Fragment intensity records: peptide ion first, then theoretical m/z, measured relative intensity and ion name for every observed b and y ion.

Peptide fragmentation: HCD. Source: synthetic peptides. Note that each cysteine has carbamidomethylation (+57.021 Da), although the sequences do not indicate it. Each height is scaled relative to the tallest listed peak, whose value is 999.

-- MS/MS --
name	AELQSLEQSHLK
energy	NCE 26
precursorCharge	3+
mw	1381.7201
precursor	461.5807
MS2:
147.113 80 [y1]
201.087 709 [b2]
260.197 70 [y2]
306.677 10 [y5^2]
314.171 60 [b3]
371.198 50 [y6^2]
397.256 50 [y3]
427.740 60 [y7^2]
442.230 30 [b4]
471.256 310 [y8^2]
484.288 140 [y4]
529.262 60 [b5]
535.285 300 [y9^2]
591.828 999 [y10^2]
612.346 180 [y5]
642.346 10 [b6]
656.349 150 [y11^2]
741.389 340 [y6]
771.388 20 [b7]
854.473 140 [y7]
941.505 669 [y8]
1069.564 40 [y9]

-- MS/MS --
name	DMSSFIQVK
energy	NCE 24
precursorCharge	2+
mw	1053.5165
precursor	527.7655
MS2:
147.113 50 [y1]
246.181 30 [y2]
247.075 280 [b2]
334.107 80 [b3]
374.240 70 [y3]
404.732 30 [y7^2]
470.252 20 [y8^2]
487.324 120 [y4]
568.207 10 [b5]
634.392 150 [y5]
721.424 270 [y6]
808.456 999 [y7]

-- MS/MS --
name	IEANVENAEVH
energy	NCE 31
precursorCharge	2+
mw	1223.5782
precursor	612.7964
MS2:
156.077 999 [y1]
243.134 989 [b2]
255.145 240 [y2]
314.171 200 [b3]
384.188 170 [y3]
399.193 20 [y7^2]
428.214 130 [b4]
455.225 140 [y4]
491.733 20 [y9^2]
527.282 90 [b5]
569.268 310 [y5]
698.310 579 [y6]
797.379 260 [y7]
911.422 260 [y8]
982.459 589 [y9]
1111.501 120 [y10]

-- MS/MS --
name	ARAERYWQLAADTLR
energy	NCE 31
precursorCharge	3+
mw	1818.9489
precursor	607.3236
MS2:
175.119 310 [y1]
228.146 40 [b2]
288.203 20 [y2]
292.667 80 [b5^2]
374.198 20 [b6^2]
389.251 549 [y3]
428.225 30 [b4]
467.238 50 [b7^2]
504.278 60 [y4]
531.267 70 [b8^2]
575.315 170 [y5]
584.326 10 [b5]
587.809 50 [b9^2]
646.352 340 [y6]
658.847 50 [b11^2]
696.873 50 [y11^2]
716.360 999 [b12^2]
747.390 10 [b6]
759.436 200 [y7]
761.394 20 [y12^2]
766.884 230 [b13^2]
796.913 180 [y13^2]
823.426 150 [b14^2]
887.495 50 [y8]
1073.574 10 [y9]
1236.637 10 [y10]

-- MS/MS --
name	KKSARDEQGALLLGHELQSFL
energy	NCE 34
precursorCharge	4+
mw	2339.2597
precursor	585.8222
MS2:
129.102 539 [b2^2]
132.102 999 [y1]
257.197 60 [b2]
279.170 240 [y2]
343.701 40 [b6^2]
357.856 10 [b10^3]
366.202 10 [y3]
408.222 30 [b7^2]
472.251 60 [b8^2]
500.762 60 [b9^2]
522.280 50 [y9^2]
535.634 210 [b15^3]
536.281 380 [b10^2]
578.648 739 [b16^3]
578.822 80 [y10^2]
592.823 410 [b11^2]
607.345 70 [y5]
616.343 340 [b17^3]
649.365 260 [b12^2]
659.029 260 [b18^3]
686.394 20 [b6]
688.039 130 [b19^3]
705.907 60 [b13^2]
734.418 130 [b14^2]
802.947 60 [b15^2]
867.468 130 [b16^2]
924.010 140 [b17^2]
930.468 10 [y8]
988.040 50 [b18^2]
1031.556 60 [b19^2]
1071.554 20 [b10]
1184.638 10 [b11]

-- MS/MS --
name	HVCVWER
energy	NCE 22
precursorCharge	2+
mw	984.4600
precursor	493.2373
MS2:
175.119 90 [y1]
237.135 609 [b2]
304.162 20 [y2]
397.165 30 [b3]
424.708 40 [y6^2]
490.241 40 [y3]
496.234 30 [b4]
589.309 60 [y4]
682.313 10 [b5]
749.340 999 [y5]
811.356 70 [b6]
848.408 320 [y6]

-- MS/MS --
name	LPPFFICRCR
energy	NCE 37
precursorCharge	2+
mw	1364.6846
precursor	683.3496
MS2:
175.119 100 [y1]
211.144 150 [b2]
308.197 20 [b3]
335.150 50 [y2]
456.221 20 [y6^2]
491.251 20 [y3]
529.755 30 [y7^2]
578.281 340 [y8^2]
602.334 30 [b5]
626.808 999 [y9^2]
651.281 20 [y4]
764.365 20 [y5]
911.434 20 [y6]
1058.502 20 [y7]
1155.555 150 [y8]

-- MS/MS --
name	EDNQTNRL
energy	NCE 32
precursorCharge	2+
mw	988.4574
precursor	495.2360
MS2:
132.102 70 [y1]
245.077 100 [b2]
288.203 200 [y2]
359.120 30 [b3]
402.246 579 [y3]
503.294 999 [y4]
631.352 330 [y5]
745.395 450 [y6]
860.422 120 [y7]

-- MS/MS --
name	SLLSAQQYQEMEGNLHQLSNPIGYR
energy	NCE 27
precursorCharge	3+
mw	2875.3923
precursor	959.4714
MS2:
175.119 166 [y1]
201.123 999 [b2]
314.207 416 [b3]
395.204 166 [y3]
401.239 250 [b4]
472.277 83 [b5]
600.335 166 [b6]
605.341 250 [y5]
719.383 83 [y6]
728.394 166 [b7]
734.886 250 [y13^2]
799.408 250 [y14^2]
806.416 166 [y7]
864.928 250 [y15^2]
919.500 166 [y8]
929.449 333 [y16^2]
993.479 500 [y17^2]
1047.558 166 [y9]
1075.010 916 [y18^2]
1139.039 583 [y19^2]
1184.617 166 [y10]
1203.069 500 [y20^2]
1238.587 333 [y21^2]
1282.103 749 [y22^2]
1338.645 250 [y23^2]
1468.766 83 [y13]

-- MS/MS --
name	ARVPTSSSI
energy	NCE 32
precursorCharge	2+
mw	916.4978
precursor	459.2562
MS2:
132.102 899 [y1]
219.134 999 [y2]
228.146 210 [b2]
263.161 70 [b5^2]
306.166 40 [y3]
327.214 350 [b3]
525.314 420 [b5]
612.346 559 [b6]
699.378 789 [b7]
786.410 669 [b8]

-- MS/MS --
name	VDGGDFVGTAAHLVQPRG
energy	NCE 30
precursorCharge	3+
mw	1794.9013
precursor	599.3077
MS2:
215.103 400 [b2]
329.193 230 [y3]
457.252 180 [y4]
553.807 649 [y11^2]
556.320 280 [y5]
603.341 509 [y12^2]
669.404 250 [y6]
676.875 350 [y13^2]
734.389 260 [y14^2]
762.900 100 [y15^2]
791.410 999 [y16^2]
806.463 290 [y7]
848.924 659 [y17^2]
877.500 140 [y8]
948.537 140 [y9]
1049.585 100 [y10]
1106.607 360 [y11]
1205.675 100 [y12]